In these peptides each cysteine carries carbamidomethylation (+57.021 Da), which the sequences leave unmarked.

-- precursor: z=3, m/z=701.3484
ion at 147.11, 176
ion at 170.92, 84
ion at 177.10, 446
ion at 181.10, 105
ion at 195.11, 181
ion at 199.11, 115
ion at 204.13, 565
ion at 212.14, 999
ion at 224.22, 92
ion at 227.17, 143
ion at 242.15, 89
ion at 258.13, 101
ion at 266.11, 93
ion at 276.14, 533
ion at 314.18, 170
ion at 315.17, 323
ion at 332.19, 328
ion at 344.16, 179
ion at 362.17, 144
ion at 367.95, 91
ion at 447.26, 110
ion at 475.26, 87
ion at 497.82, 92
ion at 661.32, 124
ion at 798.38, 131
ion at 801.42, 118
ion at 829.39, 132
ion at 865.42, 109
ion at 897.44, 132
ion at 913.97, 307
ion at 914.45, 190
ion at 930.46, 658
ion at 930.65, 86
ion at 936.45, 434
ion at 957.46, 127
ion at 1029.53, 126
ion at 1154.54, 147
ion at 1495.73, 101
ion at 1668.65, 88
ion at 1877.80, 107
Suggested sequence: KM[Oxidation]PTYLADHVEQNNLQGK
Match confidence: near certain, 99%
Modifications: oxidation on M2
Calculated mass: 2101.0262 Da
Intensity explained: 71%
Cleavages seen: 10 of 17
Taxon: Verticillium dahliae
Neutral mass: 2101.023 Da
Residues the ladder does not order: K1-M2, T4-D8, Q12-N14
Assignments:
y1 147.11
int. PT-H2O 181.10
int. PT 199.11
y2 204.13
b2-CH4SO 212.14
int. LQ 242.15
b2-H2O 258.13
b2 276.14
y3-H2O 314.18
y3-NH3 315.17
y3 332.19
int. PTY-H2O 344.16
int. PTY 362.17
int. PTYL 475.26
int. PTYLAD 661.32
y7 801.42
b14++ 829.39
y15++ 865.42
y16++ 913.97
y8 930.46
b8 936.45
y9 1029.53

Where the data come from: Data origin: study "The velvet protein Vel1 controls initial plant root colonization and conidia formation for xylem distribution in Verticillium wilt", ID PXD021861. Material from Verticillium dahliae JR2 was analysed. Recorded for this sample: strain: JR2; material: mycelium; medium: potato dextrose medium; time: 72 h growth; extract: GFP-Trap affinity pull-down. The digestion used trypsin. The data come from Q Exactive HF. Fragments with a clear isotope pattern were recalculated as singly charged ions.